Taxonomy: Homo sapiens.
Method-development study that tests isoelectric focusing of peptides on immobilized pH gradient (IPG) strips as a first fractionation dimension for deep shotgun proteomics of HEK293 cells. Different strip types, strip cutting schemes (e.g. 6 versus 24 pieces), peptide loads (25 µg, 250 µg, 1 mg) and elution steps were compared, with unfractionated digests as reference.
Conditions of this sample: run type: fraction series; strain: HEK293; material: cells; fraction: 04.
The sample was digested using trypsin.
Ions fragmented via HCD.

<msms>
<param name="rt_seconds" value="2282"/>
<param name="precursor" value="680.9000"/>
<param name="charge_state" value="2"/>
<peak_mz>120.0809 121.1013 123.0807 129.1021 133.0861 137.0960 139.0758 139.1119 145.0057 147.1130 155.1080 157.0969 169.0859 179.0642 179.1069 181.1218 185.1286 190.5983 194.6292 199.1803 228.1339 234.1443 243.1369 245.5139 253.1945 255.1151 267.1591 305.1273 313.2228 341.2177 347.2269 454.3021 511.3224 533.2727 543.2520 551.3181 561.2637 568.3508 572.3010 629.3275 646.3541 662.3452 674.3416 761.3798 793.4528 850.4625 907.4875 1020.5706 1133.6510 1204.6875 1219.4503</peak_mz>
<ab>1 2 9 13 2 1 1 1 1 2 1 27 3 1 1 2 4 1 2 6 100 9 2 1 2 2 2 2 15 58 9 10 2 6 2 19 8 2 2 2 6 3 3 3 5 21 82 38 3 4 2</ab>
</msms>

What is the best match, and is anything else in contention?
[Carbamyl]-LALIGGLEGFLSK (confident)

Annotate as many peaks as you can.
Imm-F 120.0809, a1 129.1021, y1 147.1130, b1 157.0969, AL internal 185.1286, b2 228.1339, y2 234.1443, a3 313.2228, b3 341.2177, y3 347.2269, b4 454.3021, b5 511.3224, y5 551.3181, y6-H2O 662.3452, y8 850.4625, y9 907.4875, y10 1020.5706, y11 1133.6510, y12 1204.6875